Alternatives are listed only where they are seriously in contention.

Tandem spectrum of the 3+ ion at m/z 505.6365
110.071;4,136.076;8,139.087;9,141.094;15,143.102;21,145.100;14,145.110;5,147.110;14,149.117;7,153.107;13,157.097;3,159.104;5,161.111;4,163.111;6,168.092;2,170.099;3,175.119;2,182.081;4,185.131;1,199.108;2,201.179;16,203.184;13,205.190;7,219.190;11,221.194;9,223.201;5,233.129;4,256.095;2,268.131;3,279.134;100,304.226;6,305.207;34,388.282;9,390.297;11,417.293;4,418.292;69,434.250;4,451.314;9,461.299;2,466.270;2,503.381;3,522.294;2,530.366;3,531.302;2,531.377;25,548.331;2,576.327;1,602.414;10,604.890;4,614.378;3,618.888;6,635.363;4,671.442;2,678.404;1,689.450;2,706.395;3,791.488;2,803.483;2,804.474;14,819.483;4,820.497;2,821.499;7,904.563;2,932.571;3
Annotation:
| m/z | ion |
|---|---|
| 182.08 | y1 +Y |
| 279.13 | y2 +P |
| 418.29 | b1 +(itraq8)-I |
| 531.38 | b2 +L |
| 602.41 | b3 +A |
| 689.45 | b4 +S |
| 804.47 | b5 +D |
| 618.89 | b6^2+ +K(itraq8) |
| 671.44 | b4-18 |
| 390.30 | a1 |
| 503.38 | a2 |
| 548.33 | internal DK(itraq8) |
| 635.36 | internal SDK(itraq8) |
| 136.08 | Y immonium |
Candidate: (itraq8)-ILASDK(itraq8)PY
ID confidence: 0.99
Lower-ranked matches: -
PTMs: an iTRAQ 8-plex tag on the N-terminus and an iTRAQ 8-plex tag on K6 | Formula: C56[13C]14H115N15[15N]2O19 | Theoretical neutral mass: 1513.8966 Da | Explained intensity: 46% | Bonds covered: 7 of 7 | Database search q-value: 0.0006 | Organism: Sus scrofa | Peptide ends: one end was not made by the enzyme | Order not fixed by the main ion series: none

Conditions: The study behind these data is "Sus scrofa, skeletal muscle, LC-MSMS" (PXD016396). Sampled organism(s): Sus scrofa domesticus. Recorded for this sample: run type: fraction series; strain: Duroc x Landrace x Large White crossbred; material: longissimus dorsi skeletal muscle; multiplexed diets: control (1.31% lysine), lysine deficiency (0.83% lysine), lysine rescue, pooled reference; fraction: 14. Enzymatic digestion was performed using trypsin. MS2 spectra: HCD, acquired on Orbitrap Fusion.